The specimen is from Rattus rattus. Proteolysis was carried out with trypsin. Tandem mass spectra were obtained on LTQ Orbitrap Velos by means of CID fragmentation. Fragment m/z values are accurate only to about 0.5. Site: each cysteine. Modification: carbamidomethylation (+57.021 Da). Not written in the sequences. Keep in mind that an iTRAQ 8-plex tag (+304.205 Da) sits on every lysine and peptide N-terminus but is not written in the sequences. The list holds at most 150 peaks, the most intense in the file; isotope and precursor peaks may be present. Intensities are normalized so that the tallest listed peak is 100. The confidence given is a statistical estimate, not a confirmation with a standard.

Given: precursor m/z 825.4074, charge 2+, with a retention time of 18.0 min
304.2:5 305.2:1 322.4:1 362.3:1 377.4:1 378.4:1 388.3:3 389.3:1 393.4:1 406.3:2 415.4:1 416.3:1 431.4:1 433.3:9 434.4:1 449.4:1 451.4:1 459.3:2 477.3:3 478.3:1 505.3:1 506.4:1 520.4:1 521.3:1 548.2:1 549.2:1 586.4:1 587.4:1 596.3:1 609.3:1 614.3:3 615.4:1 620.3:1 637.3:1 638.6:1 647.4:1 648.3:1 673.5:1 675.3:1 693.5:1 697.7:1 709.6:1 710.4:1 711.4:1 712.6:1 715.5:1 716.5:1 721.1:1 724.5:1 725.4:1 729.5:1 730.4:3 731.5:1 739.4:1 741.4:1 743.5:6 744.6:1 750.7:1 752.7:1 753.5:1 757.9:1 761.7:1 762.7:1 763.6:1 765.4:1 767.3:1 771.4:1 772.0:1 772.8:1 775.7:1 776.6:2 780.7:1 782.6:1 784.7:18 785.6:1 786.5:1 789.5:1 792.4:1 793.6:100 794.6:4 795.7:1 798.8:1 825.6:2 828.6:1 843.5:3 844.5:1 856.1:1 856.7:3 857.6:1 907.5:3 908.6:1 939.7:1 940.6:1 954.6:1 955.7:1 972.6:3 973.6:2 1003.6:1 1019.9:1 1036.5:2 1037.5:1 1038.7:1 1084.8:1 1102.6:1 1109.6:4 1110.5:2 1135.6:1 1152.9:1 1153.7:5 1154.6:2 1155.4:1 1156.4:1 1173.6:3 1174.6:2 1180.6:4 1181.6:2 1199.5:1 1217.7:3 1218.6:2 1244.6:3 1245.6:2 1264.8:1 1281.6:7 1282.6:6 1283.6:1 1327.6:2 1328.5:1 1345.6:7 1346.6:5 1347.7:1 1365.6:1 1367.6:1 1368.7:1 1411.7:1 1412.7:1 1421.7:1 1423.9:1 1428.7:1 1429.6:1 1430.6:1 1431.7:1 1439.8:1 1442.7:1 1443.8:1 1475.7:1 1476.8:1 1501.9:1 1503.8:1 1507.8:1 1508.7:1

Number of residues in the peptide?
The peptide is 11 residues long.

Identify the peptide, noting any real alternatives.
#1 TAHEIM(+15.99)VDEER (confidence 99%)

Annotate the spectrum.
[(433.3, "y3"), (743.5, "b4"), (304.2, "y2"), (1217.7, "b8"), (1173.6, "y9"), (477.3, "b2"), (907.5, "y7"), (1244.6, "y10"), (1036.5, "y8"), (1218.6, "b8 iso1"), (1174.6, "y9 iso1"), (1245.6, "y10 iso1"), (744.6, "b4 iso1"), (434.4, "y3 iso1"), (1037.5, "y8 iso1"), (908.6, "y7 iso1"), (478.3, "b2 iso1")]

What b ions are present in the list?
b2, b4 and b8.

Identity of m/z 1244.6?
For m/z 1244.6, the assignment is y10: the last 10 residues (AHEIMVDEER), charge 1+.